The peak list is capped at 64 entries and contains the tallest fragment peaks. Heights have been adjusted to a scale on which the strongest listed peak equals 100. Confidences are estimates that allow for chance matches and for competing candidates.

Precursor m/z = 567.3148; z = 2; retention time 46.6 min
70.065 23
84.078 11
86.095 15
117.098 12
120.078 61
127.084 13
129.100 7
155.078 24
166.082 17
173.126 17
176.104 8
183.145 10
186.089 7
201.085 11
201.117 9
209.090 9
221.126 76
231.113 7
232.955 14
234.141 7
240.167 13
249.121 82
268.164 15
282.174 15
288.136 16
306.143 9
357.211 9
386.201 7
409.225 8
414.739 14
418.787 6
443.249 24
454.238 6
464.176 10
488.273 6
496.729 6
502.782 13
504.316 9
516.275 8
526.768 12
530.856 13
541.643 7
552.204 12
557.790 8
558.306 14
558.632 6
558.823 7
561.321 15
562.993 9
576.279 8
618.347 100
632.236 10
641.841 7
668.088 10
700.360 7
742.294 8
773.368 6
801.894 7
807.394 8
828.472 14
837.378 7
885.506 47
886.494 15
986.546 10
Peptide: FTGPIPSSISK (99%)
PTMs: none | Chemical formula: C52H84N12O16 | Calculated mass: 1132.6128 Da | Mass error: +2.0 ppm | Backbone bonds with an ion: 6 of 10 | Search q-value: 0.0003
Ion assignments:
70.065,imm. P
86.095,imm. L/I
120.078,imm. F
129.100,y1-H2O
221.126,a2
231.113,b2-H2O
234.141,y2
249.121,b2
268.164,int. GPI
288.136,b3-H2O
306.143,b3
357.211,y7-H2O++
414.739,y8++
443.249,y9++
516.275,b5
558.306,parent-H2O++
618.347,y6
700.360,b7
828.472,y8
885.506,y9
986.546,y10

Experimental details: The sample material stems from Morus alba. Digestion: trypsin. MS/MS on 6550 iFunnel Q-TOF LC/MS, fragmentation by CID.